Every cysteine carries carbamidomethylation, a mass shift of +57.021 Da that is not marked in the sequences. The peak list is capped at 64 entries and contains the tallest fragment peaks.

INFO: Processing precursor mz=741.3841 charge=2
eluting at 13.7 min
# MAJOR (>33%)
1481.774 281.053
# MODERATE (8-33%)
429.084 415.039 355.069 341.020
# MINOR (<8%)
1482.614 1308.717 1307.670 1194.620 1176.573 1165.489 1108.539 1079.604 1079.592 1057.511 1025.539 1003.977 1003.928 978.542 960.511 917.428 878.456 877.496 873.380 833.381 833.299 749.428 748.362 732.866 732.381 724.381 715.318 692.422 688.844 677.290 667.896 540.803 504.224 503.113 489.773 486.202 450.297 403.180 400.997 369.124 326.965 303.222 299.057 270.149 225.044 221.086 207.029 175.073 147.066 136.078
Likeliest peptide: SSIDTTQGEIFRK, 0.99
Mods: none
Molecular formula: C63H104N18O23
Calculated monoisotopic mass: 1480.7522 Da
Mass error: +1.0 ppm
Matched intensity: 50%
Backbone bonds with an ion: 7 of 12
Measured neutral mass: 1480.754 Da
Order not fixed by the main ion series: E9-K13
Assigned peaks: 692.422 = y5 | 749.428 = y6 | 877.496 = y7 | 978.542 = y8 | 489.773 = y8++ | 1079.592 = y9 | 1194.620 = y10 | 175.073 = b2 | 403.180 = b4 | 504.224 = b5 | 960.511 = y8-H2O | 270.149 = b3-H2O | 715.318 = b7-H2O | 732.381 = precursor-H2O++ | 732.866 = precursor-NH3++ | 1481.774 = precursor

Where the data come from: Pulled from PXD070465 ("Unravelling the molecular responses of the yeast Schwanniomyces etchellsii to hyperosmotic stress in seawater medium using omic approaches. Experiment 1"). Sample conditions: organism: Schwanniomyces etchellsii; strain: CECT 11406; material: yeast cells. Cleavage enzyme: trypsin. Instrument = TripleTOF 6600+.